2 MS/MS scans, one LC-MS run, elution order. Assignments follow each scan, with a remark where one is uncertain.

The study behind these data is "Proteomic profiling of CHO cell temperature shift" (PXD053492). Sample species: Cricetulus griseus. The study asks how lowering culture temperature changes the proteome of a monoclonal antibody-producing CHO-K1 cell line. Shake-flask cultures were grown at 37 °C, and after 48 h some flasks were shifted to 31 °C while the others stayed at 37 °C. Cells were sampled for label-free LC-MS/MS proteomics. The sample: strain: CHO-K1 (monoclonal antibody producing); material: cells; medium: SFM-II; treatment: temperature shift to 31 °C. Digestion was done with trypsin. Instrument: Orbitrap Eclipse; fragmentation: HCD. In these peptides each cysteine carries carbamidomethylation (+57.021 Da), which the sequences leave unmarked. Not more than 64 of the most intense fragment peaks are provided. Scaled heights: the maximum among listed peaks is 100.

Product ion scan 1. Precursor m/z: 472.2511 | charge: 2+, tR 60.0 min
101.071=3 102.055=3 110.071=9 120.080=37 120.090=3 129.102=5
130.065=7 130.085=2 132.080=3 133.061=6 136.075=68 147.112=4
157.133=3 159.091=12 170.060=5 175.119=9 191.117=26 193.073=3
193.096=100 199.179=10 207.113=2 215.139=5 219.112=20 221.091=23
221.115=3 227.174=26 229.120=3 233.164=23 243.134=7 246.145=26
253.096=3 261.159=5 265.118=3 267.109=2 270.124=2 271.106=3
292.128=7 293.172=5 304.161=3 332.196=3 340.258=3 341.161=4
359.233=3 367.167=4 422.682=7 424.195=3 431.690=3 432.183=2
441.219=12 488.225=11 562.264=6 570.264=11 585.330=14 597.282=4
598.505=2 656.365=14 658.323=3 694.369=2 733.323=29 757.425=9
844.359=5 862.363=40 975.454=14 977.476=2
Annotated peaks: 102.06 = immonium E; 159.09 = immonium W; 175.12 = y1; 270.12 = b2-H2O; 293.17 = y5++; 341.16 = b3-H2O; 359.23 = y3; 585.33 = y5; 656.37 = y6; 757.43 = y7
Ranking:
1) WTAPEALR - likely, 80%
Likely co-fragmented peptide: GYAFIEYEHER/3 at m/z 471.88, with 221.09 = b2; 292.13 = b3; 304.16 = y2; 441.22 = y3; 570.26 = y4; 733.32 = y5; 862.36 = y6; 975.45 = y7

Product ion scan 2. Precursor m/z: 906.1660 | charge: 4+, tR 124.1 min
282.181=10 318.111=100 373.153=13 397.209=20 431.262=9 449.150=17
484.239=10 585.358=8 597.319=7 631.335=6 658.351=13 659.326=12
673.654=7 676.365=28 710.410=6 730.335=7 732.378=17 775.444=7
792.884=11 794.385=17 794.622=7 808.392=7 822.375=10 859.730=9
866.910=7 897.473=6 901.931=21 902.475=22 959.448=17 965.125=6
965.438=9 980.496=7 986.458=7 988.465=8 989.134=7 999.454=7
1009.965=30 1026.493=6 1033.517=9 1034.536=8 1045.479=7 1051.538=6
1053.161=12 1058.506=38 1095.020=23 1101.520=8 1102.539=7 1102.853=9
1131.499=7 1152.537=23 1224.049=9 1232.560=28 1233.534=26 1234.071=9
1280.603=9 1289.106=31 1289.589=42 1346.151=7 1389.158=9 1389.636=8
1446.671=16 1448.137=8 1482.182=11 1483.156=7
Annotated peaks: 282.18 = internal-PLA; 318.11 = b3; 397.21 = internal-PLAD; 431.26 = y4; 449.15 = b4; 484.24 = internal-PLADS; 597.32 = internal-PLADSI; 631.34 = y6; 673.65 = y18+++; 730.34 = b7; 732.38 = y7; 792.88 = y14++; 859.73 = y23+++; 901.93 = y16++; 959.45 = y17++; 988.47 = y27+++; 1009.97 = y18++; 1033.52 = y10; 1045.48 = b10; 1058.51 = y29+++; 1095.02 = y20++; 1152.54 = y21++; 1224.05 = y22-NH3++; 1232.56 = y22++; 1280.60 = y23-NH3++; 1289.11 = y23++; 1389.16 = y25++; 1446.67 = y26++; 1482.18 = y27++
Ranking:
1) MGEMPLADSILCDGLTDAFHNYHMGITAENVAK - near certain, 99%
Error: -1.6 ppm
Matched intensity: 58%